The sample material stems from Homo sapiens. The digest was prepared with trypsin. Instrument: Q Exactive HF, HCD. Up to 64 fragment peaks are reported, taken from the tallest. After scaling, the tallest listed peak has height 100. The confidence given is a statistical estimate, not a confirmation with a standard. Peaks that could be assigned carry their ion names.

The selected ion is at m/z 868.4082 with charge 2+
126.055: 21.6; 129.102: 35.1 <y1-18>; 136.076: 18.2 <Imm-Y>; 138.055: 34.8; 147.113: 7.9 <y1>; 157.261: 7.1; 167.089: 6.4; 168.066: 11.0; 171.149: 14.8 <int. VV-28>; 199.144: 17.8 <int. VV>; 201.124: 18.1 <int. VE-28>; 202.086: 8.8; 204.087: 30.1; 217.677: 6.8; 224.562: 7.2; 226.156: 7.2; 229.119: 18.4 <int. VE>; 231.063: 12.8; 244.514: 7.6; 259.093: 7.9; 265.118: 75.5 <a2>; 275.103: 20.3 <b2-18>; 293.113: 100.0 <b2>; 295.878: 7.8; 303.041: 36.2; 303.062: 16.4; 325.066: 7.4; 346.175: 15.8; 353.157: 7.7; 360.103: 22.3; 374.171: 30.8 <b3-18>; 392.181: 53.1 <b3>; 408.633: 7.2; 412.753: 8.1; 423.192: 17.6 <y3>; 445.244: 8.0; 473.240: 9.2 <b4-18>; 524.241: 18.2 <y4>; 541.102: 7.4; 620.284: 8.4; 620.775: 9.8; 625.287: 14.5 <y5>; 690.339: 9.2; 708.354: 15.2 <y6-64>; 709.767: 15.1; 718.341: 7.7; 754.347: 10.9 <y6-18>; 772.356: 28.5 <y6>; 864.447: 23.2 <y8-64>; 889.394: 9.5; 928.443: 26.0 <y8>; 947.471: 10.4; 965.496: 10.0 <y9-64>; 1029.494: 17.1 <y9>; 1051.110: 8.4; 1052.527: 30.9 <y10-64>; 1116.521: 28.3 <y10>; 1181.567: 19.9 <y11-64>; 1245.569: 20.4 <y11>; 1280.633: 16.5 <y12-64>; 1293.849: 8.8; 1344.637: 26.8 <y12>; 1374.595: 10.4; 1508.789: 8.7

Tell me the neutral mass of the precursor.
Neutral mass = 2 × (m/z − 1.00728) = 1734.802 Da.

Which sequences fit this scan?
EYVVESTGVFTTM[+15.9949]EK
ID confidence: 99%
Alternatives: none close